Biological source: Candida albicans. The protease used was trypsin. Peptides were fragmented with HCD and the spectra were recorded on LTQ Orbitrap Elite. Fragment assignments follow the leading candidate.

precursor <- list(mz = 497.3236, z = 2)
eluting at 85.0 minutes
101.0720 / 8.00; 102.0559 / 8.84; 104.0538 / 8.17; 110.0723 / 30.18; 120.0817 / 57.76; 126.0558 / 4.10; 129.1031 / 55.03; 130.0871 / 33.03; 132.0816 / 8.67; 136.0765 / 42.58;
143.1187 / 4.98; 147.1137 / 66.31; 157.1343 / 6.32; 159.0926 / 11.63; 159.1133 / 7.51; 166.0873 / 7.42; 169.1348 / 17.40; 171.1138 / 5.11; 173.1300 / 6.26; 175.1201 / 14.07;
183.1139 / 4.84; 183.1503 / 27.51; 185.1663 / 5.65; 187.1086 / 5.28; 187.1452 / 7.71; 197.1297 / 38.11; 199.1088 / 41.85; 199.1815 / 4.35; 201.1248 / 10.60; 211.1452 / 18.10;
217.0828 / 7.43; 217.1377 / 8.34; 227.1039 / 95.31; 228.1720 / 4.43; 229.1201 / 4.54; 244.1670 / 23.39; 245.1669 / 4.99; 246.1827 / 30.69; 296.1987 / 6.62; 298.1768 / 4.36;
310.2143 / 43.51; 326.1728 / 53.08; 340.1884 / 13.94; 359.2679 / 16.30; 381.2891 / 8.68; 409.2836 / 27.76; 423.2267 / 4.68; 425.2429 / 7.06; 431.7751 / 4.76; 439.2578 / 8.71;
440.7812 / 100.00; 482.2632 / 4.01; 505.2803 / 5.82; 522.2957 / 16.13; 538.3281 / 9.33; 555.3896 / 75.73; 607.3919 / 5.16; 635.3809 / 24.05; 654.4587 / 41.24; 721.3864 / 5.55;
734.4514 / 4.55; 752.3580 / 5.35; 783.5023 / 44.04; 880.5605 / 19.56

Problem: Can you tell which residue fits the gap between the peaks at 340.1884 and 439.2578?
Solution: The observed gap, 99.0694, agrees with the residue mass of valine (V), 99.0684.

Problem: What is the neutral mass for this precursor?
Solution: Result 992.633 Da; calc: (m/z − 1.00728) × 2.

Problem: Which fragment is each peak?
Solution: y1 147.11; y2 246.18; y3 359.27; y5 555.39; y6 654.46; y7 783.50; y8 880.56; y8²⁺ 440.78; b2 211.15; b3 340.19; b4 439.26; b6 635.38; y1-H2O 129.10; y1-NH3 130.09; y2-H2O 228.17; y8-H2O²⁺ 431.78; a2 183.15; VP-CO internal 169.13; VP internal 197.13; PE-CO internal 199.11; EV-CO internal 201.12; PE internal 227.10; EV internal 229.12; VPV internal 296.20; PVI internal 310.21; PEV internal 326.17; VPVI internal 409.28; PEVP internal 423.23; EVPV internal 425.24; PEVPV internal 522.30; imm. E 102.06

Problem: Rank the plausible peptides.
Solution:
#1 LPEVPVIVK 0.99

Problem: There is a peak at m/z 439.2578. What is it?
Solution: What appears at m/z 439.2578 is b4, namely the first 4 residues (LPEV), charge 1+.